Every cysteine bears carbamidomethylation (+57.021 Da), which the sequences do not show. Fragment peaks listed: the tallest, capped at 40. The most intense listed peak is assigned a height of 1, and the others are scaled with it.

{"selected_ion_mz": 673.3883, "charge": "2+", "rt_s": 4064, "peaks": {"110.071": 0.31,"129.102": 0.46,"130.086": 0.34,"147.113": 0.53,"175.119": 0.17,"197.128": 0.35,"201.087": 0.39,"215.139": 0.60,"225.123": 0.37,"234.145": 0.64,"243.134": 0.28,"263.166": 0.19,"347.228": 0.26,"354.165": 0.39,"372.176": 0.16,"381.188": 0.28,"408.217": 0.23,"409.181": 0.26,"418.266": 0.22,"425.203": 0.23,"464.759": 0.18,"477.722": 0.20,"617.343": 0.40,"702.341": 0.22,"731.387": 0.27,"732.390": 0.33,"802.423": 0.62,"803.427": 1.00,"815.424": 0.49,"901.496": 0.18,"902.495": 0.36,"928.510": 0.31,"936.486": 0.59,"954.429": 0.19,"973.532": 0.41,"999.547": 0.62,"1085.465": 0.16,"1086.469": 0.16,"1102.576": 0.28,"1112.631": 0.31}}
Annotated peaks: {"y1+": 147.113, "y2+": 234.145, "y3+": 347.228, "y4+": 418.266, "b6+": 702.341, "b7+": 815.424, "b7++": 408.217, "b8+": 928.510, "b8++": 464.759, "b9+": 999.547, "b10+": 1112.631, "y1-H2O+": 129.102, "y1-NH3+": 130.086}
ID: TRSDIELIALSK (confidence 99%)
PTMs: none
Chemical formula: C58H104N16O20
Matched intensity: 34%
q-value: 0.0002
From protein: Ammonium-dependent carbamoyl phosphate synthetase (A0A0F7SR08)
Species: Phaffia rhodozyma
Precursor neutral mass: 1344.762 Da
Stretches of unproven order: T1-E6
Apparently also in the isolation window: ELEAVANPIMTR, charge 2, m/z 672.35; its peaks: y1+ 175.119, b2+ 243.134, b3+ 372.176, y5+ 617.343, y6+ 731.387, y7+ 802.423, y8+ 901.496

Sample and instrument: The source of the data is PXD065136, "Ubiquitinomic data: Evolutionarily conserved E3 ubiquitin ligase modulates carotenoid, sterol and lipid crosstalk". Derived from Phaffia rhodozyma. Experimental condition: strain: CBS 6938; genotype: wild type; material: cells; time: 12 h culture; extract: K-ε-GG ubiquitin remnant peptide enrichment. Protein cleavage by trypsin. Measured on Q Exactive HF-X (HCD).